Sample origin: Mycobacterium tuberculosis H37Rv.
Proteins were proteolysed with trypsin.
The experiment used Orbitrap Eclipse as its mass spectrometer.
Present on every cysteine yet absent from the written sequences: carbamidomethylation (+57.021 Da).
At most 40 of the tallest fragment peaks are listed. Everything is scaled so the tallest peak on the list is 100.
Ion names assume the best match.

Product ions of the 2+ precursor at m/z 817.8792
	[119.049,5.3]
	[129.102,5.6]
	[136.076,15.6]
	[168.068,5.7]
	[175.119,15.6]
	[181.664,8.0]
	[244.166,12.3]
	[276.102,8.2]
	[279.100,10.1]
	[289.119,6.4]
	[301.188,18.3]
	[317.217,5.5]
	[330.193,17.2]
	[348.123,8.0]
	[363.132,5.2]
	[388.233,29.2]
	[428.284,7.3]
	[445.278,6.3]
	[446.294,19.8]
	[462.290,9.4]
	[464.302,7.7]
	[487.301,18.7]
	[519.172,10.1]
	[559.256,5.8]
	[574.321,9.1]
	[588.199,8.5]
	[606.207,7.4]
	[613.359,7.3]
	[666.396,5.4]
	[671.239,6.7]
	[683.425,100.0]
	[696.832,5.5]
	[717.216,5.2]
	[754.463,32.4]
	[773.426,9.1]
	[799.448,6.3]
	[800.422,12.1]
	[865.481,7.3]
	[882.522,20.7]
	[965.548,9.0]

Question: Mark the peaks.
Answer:
y1+: 175.119
y4+: 388.233
y5+: 487.301
y7+: 683.425
y8+: 754.463
y9+: 882.522
b4+: 519.172
b5+: 606.207
y7-NH3+: 666.396
b5-H2O+: 588.199
internal M(ox)Q: 276.102
internal YD: 279.100
imm Y: 136.076

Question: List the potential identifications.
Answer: (pyro)-QEYDSM(ox)QAPVVGGVR
Confidence: near certain

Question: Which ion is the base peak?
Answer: The signal at m/z 683.425 corresponds to y7+, namely the last 7 residues (PVVGGVR), charge 1+.

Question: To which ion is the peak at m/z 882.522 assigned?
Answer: The m/z 882.522 peak is y9+, meaning the last 9 residues (QAPVVGGVR), charge 1+.